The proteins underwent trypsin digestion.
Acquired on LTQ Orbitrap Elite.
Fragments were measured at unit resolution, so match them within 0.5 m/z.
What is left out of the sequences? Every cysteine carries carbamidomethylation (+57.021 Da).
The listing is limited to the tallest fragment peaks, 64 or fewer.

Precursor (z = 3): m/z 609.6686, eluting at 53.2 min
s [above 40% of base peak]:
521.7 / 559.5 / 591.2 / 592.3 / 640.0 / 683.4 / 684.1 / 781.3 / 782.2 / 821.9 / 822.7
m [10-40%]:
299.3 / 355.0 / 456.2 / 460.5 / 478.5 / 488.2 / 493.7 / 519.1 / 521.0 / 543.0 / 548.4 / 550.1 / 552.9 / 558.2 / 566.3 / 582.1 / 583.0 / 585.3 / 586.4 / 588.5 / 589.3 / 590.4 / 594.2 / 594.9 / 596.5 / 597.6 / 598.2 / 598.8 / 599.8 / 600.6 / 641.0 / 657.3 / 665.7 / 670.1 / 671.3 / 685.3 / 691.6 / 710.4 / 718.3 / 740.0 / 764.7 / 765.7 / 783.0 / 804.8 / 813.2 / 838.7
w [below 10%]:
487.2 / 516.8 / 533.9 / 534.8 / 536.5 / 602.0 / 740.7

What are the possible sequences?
{"AINFTEDRAVLHTALR": "99%"}

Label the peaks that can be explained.
b3 or y5(2+) at 299.3, y4 at 460.5, y9(2+) at 519.1, y14(3+) at 548.4, b10(2+) at 559.5, b12(2+) at 684.1, y12(2+) at 691.6, y6 at 710.4, y13(2+) at 764.7, y14(2+) at 821.9

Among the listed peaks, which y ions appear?
y4, y6, y9, y12, y13 and y14.

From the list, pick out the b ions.
b10 and b12.

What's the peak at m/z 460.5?
m/z 460.5 is due to y4, that is, the last 4 residues (TALR), charge 1+.

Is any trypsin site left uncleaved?
After R8; 1 in total.